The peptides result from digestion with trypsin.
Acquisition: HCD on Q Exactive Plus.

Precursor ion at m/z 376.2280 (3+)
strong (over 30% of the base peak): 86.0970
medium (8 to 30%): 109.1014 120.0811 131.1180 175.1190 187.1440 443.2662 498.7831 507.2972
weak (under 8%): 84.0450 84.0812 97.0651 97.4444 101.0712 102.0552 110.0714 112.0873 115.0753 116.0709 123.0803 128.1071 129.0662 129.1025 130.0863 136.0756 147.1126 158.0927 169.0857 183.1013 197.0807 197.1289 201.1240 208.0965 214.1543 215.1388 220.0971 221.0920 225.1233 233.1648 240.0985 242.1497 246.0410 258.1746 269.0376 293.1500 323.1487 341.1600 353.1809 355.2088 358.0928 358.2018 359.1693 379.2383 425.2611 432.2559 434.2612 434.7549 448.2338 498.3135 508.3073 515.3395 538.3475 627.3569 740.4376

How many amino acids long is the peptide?
The peptide has 9 residues.

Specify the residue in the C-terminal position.
Arginine, R.

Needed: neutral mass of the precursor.
1125.662 Da, from (m/z − 1.00728) × 3.

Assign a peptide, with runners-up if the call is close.
LQQLEALRR
Match probability: 99%

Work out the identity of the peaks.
{"175.12": "y1", "515.34": "y4", "258.17": "y4 2+", "379.24": "y6 2+", "443.27": "y7 2+", "507.30": "y8 2+", "242.15": "b2", "158.09": "y1-NH3", "498.31": "y4-NH3", "627.36": "y5-NH3", "740.44": "y6-NH3", "434.26": "y7-H2O 2+", "434.75": "y7-NH3 2+", "498.78": "y8-NH3 2+", "225.12": "b2-NH3", "353.18": "b3-NH3", "214.15": "a2", "84.05": "Imm-E-H2O", "86.10": "Imm-L/I", "101.07": "Imm-Q", "102.06": "Imm-E", "112.09": "Imm-R-NH3"}

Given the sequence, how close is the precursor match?
Calculation gives m/z 376.2279, hence an error of +0.3 ppm.

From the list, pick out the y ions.
y1, y4, y6, y7 and y8.

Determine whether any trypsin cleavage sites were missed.
1 (after R8).